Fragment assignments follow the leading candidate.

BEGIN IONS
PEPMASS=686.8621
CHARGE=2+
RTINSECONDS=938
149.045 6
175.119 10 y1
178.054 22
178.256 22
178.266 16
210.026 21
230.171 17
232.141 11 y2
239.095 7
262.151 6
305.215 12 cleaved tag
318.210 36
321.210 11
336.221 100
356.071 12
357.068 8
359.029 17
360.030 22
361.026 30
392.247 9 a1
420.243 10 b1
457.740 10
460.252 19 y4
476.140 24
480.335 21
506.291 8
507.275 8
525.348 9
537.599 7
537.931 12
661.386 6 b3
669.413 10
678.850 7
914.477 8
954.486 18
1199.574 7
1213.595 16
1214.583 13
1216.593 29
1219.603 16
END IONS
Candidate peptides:
* (tmtpro)-DQIHDVEGR | good
PTMs: a TMTpro tag on the N-terminus
Chemical formula: C51[13C]7H94N16[15N]2O20
Bonds covered: 5 of 8
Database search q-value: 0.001
Source protein: Leucine-rich repeat flightless-interacting protein 2 (Lrrfip2, A0A668KLE1)
Protein positions: 353-361
Species: Mus musculus

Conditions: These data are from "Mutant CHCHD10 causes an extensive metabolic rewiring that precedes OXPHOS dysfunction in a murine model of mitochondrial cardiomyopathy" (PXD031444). Species of origin: Mus musculus. Peptides were generated by digestion with trypsin. How were the spectra acquired? On Orbitrap Fusion Lumos, using HCD.